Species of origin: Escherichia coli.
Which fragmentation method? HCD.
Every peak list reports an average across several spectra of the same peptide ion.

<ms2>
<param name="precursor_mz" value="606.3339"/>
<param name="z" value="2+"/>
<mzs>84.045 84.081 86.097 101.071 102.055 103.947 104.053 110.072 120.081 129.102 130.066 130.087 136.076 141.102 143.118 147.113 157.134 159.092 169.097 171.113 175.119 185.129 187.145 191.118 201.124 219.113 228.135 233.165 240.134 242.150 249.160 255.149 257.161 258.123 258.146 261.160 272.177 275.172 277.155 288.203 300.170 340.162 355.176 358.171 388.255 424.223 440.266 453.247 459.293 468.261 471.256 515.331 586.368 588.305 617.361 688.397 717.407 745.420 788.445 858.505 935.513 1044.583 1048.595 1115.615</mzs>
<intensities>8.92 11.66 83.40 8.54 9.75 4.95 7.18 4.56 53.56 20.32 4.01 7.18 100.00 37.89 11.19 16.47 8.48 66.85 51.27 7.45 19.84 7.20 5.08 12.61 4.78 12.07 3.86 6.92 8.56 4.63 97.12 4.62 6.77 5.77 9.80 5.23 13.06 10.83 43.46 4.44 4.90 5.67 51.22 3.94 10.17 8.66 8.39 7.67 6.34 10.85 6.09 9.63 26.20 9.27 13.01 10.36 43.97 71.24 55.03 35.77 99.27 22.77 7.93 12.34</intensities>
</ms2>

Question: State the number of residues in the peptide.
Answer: It has 10 residues.

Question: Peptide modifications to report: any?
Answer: None to report.

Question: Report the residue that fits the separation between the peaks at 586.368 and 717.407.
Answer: The residue mass of methionine (M) is 131.040, which matches the gap of 131.039.

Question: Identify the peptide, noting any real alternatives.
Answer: YLFAMANLLR
Estimated confidence: 0.99

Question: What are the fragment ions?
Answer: 86.10 (imm(L/I)), 104.05 (imm(M)), 120.08 (imm(F)), 136.08 (imm(Y)), 175.12 (y1), 191.12 (int. FA-CO), 219.11 (int. FA), 228.14 (int. NL), 233.17 (int. LF-CO), 249.16 (a2), 261.16 (int. LF), 277.16 (b2), 288.20 (y2), 424.22 (b3), 468.26 (y8^2), 515.33 (y4), 586.37 (y5), 717.41 (y6), 788.45 (y7), 935.51 (y8), 1048.60 (y9)

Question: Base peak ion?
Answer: Identity of m/z 136.076: imm(Y) - the immonium ion of tyrosine.

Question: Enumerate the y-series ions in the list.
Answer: y1, y2, y4, y5, y6, y7, y8 and y9.

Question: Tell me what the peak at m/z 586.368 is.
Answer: mz=586.368; ion=y5; description=the last 5 residues (ANLLR), charge 1+